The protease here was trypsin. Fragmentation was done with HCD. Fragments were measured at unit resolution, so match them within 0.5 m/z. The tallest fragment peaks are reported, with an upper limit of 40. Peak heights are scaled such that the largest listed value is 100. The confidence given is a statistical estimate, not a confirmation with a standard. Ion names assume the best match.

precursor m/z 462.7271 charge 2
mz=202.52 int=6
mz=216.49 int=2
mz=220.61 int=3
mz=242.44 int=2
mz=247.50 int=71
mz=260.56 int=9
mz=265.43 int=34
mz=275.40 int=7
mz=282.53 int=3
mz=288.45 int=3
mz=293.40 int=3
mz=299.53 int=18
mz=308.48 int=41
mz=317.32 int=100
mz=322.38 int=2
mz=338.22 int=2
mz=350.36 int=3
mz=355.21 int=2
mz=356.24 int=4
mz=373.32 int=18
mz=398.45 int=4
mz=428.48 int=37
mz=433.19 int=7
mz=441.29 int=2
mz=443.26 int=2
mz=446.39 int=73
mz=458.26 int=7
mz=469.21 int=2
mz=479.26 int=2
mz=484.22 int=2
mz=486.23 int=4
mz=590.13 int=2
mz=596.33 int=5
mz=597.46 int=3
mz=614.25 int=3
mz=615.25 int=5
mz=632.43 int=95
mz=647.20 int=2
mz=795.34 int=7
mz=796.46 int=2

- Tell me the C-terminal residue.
  Lysine (K).

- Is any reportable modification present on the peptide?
  No.

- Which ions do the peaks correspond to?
  260.56 y2 +LK; 317.32 y3 +G; 446.39 y4 +E; 632.43 y5 +W; 795.34 y6 +Y; 398.45 y6^2; 479.26 b3 +EYW; 299.53 y3-H2O; 647.20 b5-H2O; 265.43 a2; 796.46 y6 isotope

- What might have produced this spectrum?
  1. EYWEGLK, 0.99

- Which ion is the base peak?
  The ion observed at m/z 317.32 is y3. It represents the last 3 residues (GLK), charge 1+.

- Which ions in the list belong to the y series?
  y2, y3, y4, y5 and y6.

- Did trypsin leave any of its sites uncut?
  Missed cleavages: none.

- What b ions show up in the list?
  b3.